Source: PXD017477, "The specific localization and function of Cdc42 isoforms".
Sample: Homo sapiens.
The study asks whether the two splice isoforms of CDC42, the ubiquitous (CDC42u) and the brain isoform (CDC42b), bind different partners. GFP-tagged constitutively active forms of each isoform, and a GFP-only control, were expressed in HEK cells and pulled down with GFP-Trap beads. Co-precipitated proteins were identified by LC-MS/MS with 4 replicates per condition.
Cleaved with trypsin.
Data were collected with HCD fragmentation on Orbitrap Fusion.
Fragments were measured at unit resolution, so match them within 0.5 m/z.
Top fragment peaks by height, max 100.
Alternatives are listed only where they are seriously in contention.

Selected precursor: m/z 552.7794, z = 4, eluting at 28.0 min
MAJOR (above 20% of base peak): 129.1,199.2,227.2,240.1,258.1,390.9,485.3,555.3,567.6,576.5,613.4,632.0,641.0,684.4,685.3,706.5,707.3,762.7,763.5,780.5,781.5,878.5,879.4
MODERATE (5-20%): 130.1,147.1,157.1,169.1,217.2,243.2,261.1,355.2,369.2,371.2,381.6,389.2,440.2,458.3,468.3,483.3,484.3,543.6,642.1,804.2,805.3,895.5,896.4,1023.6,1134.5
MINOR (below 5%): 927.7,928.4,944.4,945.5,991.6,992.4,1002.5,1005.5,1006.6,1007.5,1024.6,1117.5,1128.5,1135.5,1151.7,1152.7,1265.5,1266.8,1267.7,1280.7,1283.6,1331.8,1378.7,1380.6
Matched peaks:
y1+ +K 147.1
y3+ +SH 371.2
y4+ +P 468.3
y5+ +S 555.3
y7+ +PK 780.5
y7++ 390.9
y8+ +D 895.5
y9+ +Q 1023.6
y10+ +Q 1151.7
y10++ 576.5
y11+ +E 1280.7
y11++ 641.0
y12++ +M 706.5
y17++ 991.6
b2+ +LL 227.2
b4+ +EQ 484.3
b5+ +E 613.4
b6+ +A 684.4
b8+ +LM 928.4
y1-H2O+ 129.1
y8-NH3+ 878.5
y9-H2O+ 1005.5
y9-NH3+ 1006.6
y10-NH3+ 1134.5
y10-H2O++ 567.6
y11-H2O++ 632.0
a2+ 199.2
b6+ isotope 685.3
y7+ isotope 781.5
y8-NH3+ isotope 879.4
y8+ isotope 896.4
y9-NH3+ isotope 1007.5
y9+ isotope 1024.6
y10-NH3+ isotope 1135.5
Match: LLEQEALMEQQDPKSPSHK 99%
Formula: C94H154N26O33S
Calculated monoisotopic mass: 2207.0892 Da
Intensity explained: 69%
Organism: Homo sapiens
Neutral mass: 2207.088 Da
Order taken from the database: E3-Q4, P13-K14, S17-H18